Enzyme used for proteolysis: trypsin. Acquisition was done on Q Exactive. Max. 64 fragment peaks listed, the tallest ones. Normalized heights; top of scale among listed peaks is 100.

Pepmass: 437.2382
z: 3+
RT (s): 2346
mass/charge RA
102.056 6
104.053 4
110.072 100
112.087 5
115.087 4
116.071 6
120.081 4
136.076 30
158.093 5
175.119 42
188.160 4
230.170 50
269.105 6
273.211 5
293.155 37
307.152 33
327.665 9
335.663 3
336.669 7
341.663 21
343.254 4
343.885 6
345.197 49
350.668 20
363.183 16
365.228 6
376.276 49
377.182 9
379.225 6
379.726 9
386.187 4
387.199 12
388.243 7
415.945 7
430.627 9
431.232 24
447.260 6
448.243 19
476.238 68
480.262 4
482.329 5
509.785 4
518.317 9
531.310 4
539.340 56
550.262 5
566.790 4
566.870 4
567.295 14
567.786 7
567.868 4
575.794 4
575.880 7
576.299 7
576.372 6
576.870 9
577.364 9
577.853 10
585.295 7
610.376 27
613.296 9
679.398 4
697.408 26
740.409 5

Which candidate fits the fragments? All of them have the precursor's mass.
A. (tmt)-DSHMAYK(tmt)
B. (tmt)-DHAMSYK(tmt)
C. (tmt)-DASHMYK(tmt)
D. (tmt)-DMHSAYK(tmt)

D, that is, (tmt)-DMHSAYK(tmt). Totals of matched b and y ions: 6 for A, 4 for B, 4 for C and 10 for D.

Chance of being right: 99%
Annotation: immonium M at 104.053; immonium H at 110.072; immonium Y at 136.076; intact tag at 230.170; int. MH at 269.105; b3²⁺ at 307.152; b4-H2O²⁺ at 341.663; b1 at 345.197; b4²⁺ at 350.668; y1 at 376.276; b5-H2O²⁺ at 377.182; b5²⁺ at 386.187; prec-H2O³⁺ at 431.232; a2 at 448.243; b2 at 476.238; y2 at 539.340; y3 at 610.376; b3 at 613.296; y4-H2O at 679.398; y4 at 697.408